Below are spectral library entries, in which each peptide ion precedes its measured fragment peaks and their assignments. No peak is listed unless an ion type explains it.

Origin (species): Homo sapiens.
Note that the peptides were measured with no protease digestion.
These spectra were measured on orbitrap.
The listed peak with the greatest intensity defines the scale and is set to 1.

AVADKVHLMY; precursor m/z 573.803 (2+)
84.081|0.106 [imm. K-NH3]
86.097|0.215 [imm. L/I]
104.054|0.193 [imm. M]
110.072|0.062 [imm. H]
136.076|0.111 [imm. Y]
143.118|1.000 [a_2]
159.078|0.018 [int(AD-CO)]
171.113|0.460 [b_2]
182.082|0.105 [y_1]
187.072|0.013 [int(AD)]
217.138|0.052 [int(LM-CO)]
237.135|0.020 [int(VH)]
242.152|0.032 [b_3]
245.133|0.042 [int(LM)]
251.151|0.068 [int(HL)]
313.123|0.111 [y_2]
350.220|0.023 [int(VHL)]
361.203|0.026 [b_7^2]
481.258|0.017 [int(VHLM)]
563.262|0.115 [y_4]
566.337|0.019 [b_6-H2O]
693.406|0.022 [a_7]
721.398|0.225 [b_7]
790.437|0.023 [y_6]
816.474|0.026 [b_8-H2O]
817.470|0.066 [b_8-NH3]
834.488|0.091 [b_8]
905.459|0.025 [y_7]
976.492|0.248 [y_8]
Conf.: confident

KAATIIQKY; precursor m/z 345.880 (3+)
74.061|0.045 [imm. T]
84.045|0.047 [imm. Q-NH3]
84.082|0.247 [imm. K-NH3]
86.097|1.000 [imm. L/I]
101.071|0.017 [imm. Q]
136.077|0.063 [imm. Y]
182.081|0.010 [y_1]
183.113|0.030 [b_2-NH3]
242.151|0.043 [int(IQ)]
271.177|0.023 [b_3]
310.177|0.122 [y_2]
354.214|0.120 [b_4-H2O]
372.224|0.077 [b_4]
420.224|0.064 [y_3-H2O]
421.210|0.083 [y_3-NH3]
438.237|0.033 [y_3]
457.313|0.023 [a_5]
467.298|0.061 [b_5-H2O]
485.307|0.081 [b_5]
551.318|0.029 [y_4]
Conf.: confident

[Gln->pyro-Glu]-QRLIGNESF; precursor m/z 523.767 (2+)
84.045|0.120 [a_1]
86.097|0.514 [imm. L/I]
87.056|0.017 [imm. N]
101.071|0.075 [imm. Q]
102.055|0.122 [imm. E]
120.081|1.000 [imm. F]
166.086|0.601 [y_1]
172.073|0.021 [int(GN)]
226.083|0.017 [int(NE-H2O)]
235.108|0.050 [y_2-H2O]
244.093|0.063 [int(NE)]
268.141|0.047 [b_2]
381.225|0.038 [b_3]
466.314|0.044 [a_4]
494.309|0.196 [b_4]
551.329|0.064 [b_5]
665.374|0.298 [b_6]
766.420|0.183 [a_7]
794.418|0.335 [b_7]
853.454|0.070 [a_8]
863.434|0.048 [b_8-H2O]
864.426|0.033 [b_8-NH3]
881.445|0.171 [b_8]
Conf.: confident

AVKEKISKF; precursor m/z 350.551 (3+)
84.082|0.595 [imm. K-NH3]
86.097|0.303 [imm. L/I]
101.108|0.031 [imm. K]
120.081|0.735 [imm. F]
143.118|1.000 [a_2]
166.087|0.275 [y_1]
171.113|0.164 [b_2]
198.125|0.030 [int(SK-H2O)]
201.124|0.058 [int(IS)]
216.135|0.252 [int(SK)]
228.171|0.055 [int(VK)]
240.135|0.164 [int(KE-H2O)]
258.146|0.058 [int(KE)]
294.182|0.072 [y_2]
299.210|0.016 [b_3]
329.220|0.035 [int(KIS)]
353.217|0.019 [int(EKI-H2O)]
357.213|0.024 [int(VKE)]
371.229|0.078 [int(EKI)]
381.214|0.254 [y_3]
386.241|0.081 [int(KEK)]
410.243|0.015 [b_4-H2O]
428.250|0.061 [b_4]
431.757|0.071 [y_7-NH3^2]
457.318|0.033 [int(KISK)]
458.259|0.015 [int(EKIS)]
485.310|0.031 [int(VKEK)]
494.299|0.092 [y_4]
499.327|0.050 [int(KEKI)]
556.346|0.028 [b_5]
622.393|0.073 [y_5]
751.437|0.197 [y_6]
879.529|0.285 [y_7]
978.595|0.088 [y_8]
1049.639|0.133 [p]
Conf.: confident

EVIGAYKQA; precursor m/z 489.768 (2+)
72.082|0.073 [imm. V]
84.045|0.064 [imm. E-H2O]
84.081|0.063 [imm. K-NH3]
86.097|1.000 [imm. L/I]
90.055|0.041 [y_1]
101.072|0.076 [imm. Q]
102.055|0.048 [a_1]
129.066|0.010 [int(GA)]
136.076|0.100 [imm. Y]
143.118|0.012 [int(IG-CO)]
171.113|0.066 [int(IG)]
200.103|0.083 [y_2-H2O]
201.088|0.078 [y_2-NH3]
201.124|0.794 [a_2]
211.108|0.097 [b_2-H2O]
218.114|0.092 [y_2]
229.119|0.343 [b_2]
242.150|0.081 [int(IGA)]
292.131|0.054 [int(GAY)]
292.167|0.240 [int(YK)]
324.192|0.078 [b_3-H2O]
329.181|0.012 [y_3-NH3]
346.209|0.140 [y_3]
363.203|0.010 [int(AYK)]
381.214|0.105 [b_7^2]
405.214|0.031 [int(IGAY)]
420.225|0.106 [int(YKQ)]
452.253|0.034 [b_5-H2O]
492.250|0.048 [y_4-NH3]
509.273|0.109 [y_4]
580.311|0.048 [y_5]
620.304|0.113 [y_6-NH3]
637.330|0.340 [y_6]
733.392|0.011 [y_7-NH3]
750.412|0.128 [y_7]
Conf.: confident